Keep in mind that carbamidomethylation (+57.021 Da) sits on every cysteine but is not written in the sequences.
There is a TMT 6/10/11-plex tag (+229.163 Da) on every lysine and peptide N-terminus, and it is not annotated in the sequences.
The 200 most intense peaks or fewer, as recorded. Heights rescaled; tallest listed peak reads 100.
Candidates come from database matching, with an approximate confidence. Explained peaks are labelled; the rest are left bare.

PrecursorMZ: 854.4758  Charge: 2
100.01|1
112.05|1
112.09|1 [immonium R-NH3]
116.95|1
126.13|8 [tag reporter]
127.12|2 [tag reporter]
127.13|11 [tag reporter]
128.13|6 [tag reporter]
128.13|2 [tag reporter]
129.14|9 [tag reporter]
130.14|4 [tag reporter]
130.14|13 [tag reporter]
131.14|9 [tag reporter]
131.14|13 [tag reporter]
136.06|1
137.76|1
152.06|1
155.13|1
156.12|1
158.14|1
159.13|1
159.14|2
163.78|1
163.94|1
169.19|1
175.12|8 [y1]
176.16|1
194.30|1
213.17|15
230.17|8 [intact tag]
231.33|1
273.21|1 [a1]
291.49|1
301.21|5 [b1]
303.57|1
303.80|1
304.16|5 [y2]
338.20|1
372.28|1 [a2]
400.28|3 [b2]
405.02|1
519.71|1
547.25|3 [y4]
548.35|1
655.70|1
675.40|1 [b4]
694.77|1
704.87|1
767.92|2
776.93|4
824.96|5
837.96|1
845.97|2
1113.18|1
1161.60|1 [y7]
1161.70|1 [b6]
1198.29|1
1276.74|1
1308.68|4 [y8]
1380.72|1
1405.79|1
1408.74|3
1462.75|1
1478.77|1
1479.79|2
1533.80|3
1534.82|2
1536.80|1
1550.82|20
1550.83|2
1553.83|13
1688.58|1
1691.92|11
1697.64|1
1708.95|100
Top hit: AVFQKENEER
Confidence: 0.90
Modifications: only the fixed ones; Theoretical neutral mass: 1706.9357 Da; Mass error: +0.8 ppm; Share of listed intensity explained: 36%; Bond coverage: 7 of 9; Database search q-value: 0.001; Protein: Serine protease inhibitor Kazal-type 5 (SPINK5, Q9NQ38); Protein positions: 670-679; Neutral mass: 1706.937 Da

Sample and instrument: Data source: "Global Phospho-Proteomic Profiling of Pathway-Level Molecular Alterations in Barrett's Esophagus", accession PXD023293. The sample was sourced from Homo sapiens. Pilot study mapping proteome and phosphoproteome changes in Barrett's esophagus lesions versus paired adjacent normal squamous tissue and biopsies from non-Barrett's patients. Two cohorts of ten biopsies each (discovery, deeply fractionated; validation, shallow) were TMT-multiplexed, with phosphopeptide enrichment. Conditions of this sample: material: esophageal biopsy; multiplexed: Barrett's esophagus, paired adjacent normal and non-Barrett's control biopsies. The digest was prepared with trypsin. Mass spectrometer used: Q Exactive HF-X. The peak lists were processed by MaxQuant, which moves fragments of known charge to their 1+ m/z.